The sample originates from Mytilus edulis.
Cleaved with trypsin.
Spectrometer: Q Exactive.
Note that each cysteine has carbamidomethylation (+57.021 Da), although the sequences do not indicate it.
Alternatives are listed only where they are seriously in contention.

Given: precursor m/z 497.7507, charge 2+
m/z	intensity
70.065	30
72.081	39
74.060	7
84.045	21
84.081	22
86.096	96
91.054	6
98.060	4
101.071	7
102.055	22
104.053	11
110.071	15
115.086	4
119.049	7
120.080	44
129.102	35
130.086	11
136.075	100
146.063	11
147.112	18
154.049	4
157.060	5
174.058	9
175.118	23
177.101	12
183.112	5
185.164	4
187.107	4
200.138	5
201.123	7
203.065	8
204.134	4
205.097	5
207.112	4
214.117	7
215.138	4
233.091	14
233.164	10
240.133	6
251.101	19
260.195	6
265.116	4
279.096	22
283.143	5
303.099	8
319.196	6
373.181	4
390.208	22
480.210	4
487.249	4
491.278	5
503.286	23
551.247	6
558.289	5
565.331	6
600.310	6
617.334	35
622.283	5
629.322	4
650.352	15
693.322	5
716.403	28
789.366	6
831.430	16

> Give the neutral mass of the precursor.
Taking the proton mass 1.00728 off the m/z and then multiplying by 2 gives 993.487 Da.

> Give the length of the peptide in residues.
Its length is 8 residues.

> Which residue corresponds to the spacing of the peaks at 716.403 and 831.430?
The interval measures 115.027 and matches aspartate (D), residue mass 115.027.

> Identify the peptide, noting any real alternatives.
1. YDVNISQR (confidence 0.99)

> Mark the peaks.
136.075 (imm Y), 86.096 (imm L/I), 72.081 (imm V), 617.334 (y5), 716.403 (y6), 503.286 (y4), 175.118 (y1), 279.096 (b2), 390.208 (y3), 84.045 (imm Q-NH3), 251.101 (a2), 831.430 (y7), 101.071 (imm Q), 201.123 (int(IS)), 214.117 (int(VN)), 600.310 (y5-NH3), 183.112 (int(IS-H2O)), 373.181 (y3-NH3)

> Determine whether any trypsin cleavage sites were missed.
Missed sites: 0.

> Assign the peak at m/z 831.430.
The m/z 831.430 peak is y7, meaning the last 7 residues (DVNISQR), charge 1+.

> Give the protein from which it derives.
SEC23-interacting protein,Phospholipase DDHD2 (MEDL_67739, A0A8S3VJI1), residues 336 to 343.